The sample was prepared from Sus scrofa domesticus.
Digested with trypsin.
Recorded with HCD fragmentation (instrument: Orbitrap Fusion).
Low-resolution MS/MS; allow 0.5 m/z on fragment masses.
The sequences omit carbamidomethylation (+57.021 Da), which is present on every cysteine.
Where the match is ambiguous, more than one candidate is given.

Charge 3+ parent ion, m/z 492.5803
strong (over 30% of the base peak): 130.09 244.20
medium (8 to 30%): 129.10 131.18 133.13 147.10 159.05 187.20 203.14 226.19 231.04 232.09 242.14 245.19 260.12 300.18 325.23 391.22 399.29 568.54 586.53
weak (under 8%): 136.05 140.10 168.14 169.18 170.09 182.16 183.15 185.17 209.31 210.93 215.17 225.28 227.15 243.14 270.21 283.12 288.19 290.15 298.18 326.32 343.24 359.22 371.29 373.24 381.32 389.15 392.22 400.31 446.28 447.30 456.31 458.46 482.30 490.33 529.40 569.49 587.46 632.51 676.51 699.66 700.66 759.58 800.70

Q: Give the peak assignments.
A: 147.10 y1, 244.20 y2, 359.22 y3, 458.46 y4, 586.53 y5, 231.04 b2, 391.22 b3, 490.33 b4, 129.10 y1-H2O, 130.09 y1-NH3, 226.19 y2-H2O, 203.14 a2, 159.05 W immonium, 392.22 b3 13C

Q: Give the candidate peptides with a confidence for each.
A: TECVWTLQVDPK
ID confidence: very high, 99%
Other contenders: -